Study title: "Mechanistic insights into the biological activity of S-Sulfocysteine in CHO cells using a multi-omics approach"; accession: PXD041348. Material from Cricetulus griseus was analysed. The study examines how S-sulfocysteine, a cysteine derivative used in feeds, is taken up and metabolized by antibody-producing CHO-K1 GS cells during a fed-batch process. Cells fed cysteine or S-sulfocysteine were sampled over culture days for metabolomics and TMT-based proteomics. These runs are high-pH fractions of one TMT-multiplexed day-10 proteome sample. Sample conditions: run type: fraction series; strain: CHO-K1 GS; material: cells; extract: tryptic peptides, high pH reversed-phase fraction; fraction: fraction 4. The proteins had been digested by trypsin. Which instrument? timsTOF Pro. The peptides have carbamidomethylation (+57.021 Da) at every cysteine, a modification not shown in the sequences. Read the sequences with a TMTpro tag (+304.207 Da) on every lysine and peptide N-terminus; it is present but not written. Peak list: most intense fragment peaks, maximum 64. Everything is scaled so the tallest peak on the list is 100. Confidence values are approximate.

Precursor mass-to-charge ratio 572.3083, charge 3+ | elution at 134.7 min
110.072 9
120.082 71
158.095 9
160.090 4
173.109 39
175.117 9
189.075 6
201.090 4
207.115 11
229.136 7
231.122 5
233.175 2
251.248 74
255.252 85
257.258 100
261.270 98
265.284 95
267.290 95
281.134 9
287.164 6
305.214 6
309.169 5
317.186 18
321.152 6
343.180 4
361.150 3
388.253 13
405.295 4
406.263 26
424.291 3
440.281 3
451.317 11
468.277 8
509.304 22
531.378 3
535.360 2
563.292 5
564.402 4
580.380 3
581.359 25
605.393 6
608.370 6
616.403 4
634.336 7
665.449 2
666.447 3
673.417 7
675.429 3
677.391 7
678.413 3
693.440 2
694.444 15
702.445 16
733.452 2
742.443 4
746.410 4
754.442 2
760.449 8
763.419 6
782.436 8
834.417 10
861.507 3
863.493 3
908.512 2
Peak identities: [(175.117, "y1 +R"), (563.292, "y5"), (634.336, "y6 +A"), (834.417, "y8 +AE"), (509.304, "b2 +FG"), (608.370, "b3 +V"), (782.436, "b5 +SS"), (158.095, "y1-NH3"), (677.391, "b4-H2O"), (863.493, "b6-H2O"), (424.291, "a1"), (580.380, "a3"), (754.442, "a5"), (120.082, "F immonium"), (305.214, "intact tag")]
Sequence: FGVSSVAEAMSLGR - confident, 99%
Mods: only the fixed ones
Chemical formula: C68[13C]7H124N18[15N]2O23S
Calculated mass: 1713.9044 Da
Cleavages seen: 7 of 13
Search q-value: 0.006
Order taken from the database: F1-G2, A7-E8, M10-G13